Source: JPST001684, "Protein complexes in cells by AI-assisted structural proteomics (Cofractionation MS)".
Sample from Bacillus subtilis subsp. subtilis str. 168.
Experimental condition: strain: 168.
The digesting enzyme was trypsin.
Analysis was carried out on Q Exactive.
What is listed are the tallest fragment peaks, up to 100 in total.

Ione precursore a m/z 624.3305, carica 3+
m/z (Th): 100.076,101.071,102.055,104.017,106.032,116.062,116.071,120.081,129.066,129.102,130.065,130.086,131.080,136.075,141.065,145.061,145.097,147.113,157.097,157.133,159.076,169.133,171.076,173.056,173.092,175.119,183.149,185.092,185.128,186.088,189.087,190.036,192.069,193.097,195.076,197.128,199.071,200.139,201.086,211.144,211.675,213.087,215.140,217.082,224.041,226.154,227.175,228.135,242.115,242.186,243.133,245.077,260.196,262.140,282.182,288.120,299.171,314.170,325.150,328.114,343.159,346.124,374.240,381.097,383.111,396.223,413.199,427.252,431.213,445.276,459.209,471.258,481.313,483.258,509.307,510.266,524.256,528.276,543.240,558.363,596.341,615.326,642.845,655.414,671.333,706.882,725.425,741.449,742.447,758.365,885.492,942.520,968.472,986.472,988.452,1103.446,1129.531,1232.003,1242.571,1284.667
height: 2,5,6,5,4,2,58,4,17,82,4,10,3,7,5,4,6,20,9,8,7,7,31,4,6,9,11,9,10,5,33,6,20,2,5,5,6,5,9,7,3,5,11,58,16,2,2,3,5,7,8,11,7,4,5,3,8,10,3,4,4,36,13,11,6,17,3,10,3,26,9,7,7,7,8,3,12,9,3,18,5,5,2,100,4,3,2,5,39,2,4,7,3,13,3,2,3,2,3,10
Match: TDEIKPSGTGE(me)SPLANIK [90%]
Mods: methylation on E11
Chemical formula: C80H135N21O30
Calculated monoisotopic mass: 1869.9684 Da
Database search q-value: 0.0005
From protein: Leucine--tRNA ligase (leuS, P36430)
Residues: 452-469
Organism: Bacillus subtilis
Observed mass: 1869.970 Da
Peaks accounted for:
mz,ion
102.055,immonium E
129.102,y1-H2O
130.086,y1-NH3
131.080,internal GT-CO
141.065,internal GT-H2O
145.061,internal SG
147.113,y1
157.097,internal PS-CO
157.133,internal LA-CO
159.076,internal GT
173.092,internal GE(me)-CO
183.149,internal PL-CO
185.092,internal PS
185.128,internal LA
186.088,internal AN
189.087,a2
199.071,b2-H2O
200.139,internal NI-CO
201.086,internal GE(me)
211.144,internal PL
215.140,internal EI-CO
217.082,b2
226.154,internal KP
228.135,internal NI
242.115,internal PSG
242.186,y2-H2O
243.133,internal EI
245.077,internal DE
260.196,y2
282.182,internal PLA
288.120,internal GE(me)S
299.171,internal LAN
328.114,b3-H2O
343.159,internal PSGT
346.124,b3
374.240,y3
396.223,internal PLAN
431.213,a4
445.276,y4
459.209,b4
509.307,internal PLANI
543.240,internal PSGTGE(me)
558.363,y5
642.845,y13^2
655.414,y6
706.882,y14^2
725.425,y7-NH3
742.447,y7
885.492,y8
942.520,y9
968.472,b10-H2O
986.472,b10
1129.531,b11
1284.667,y13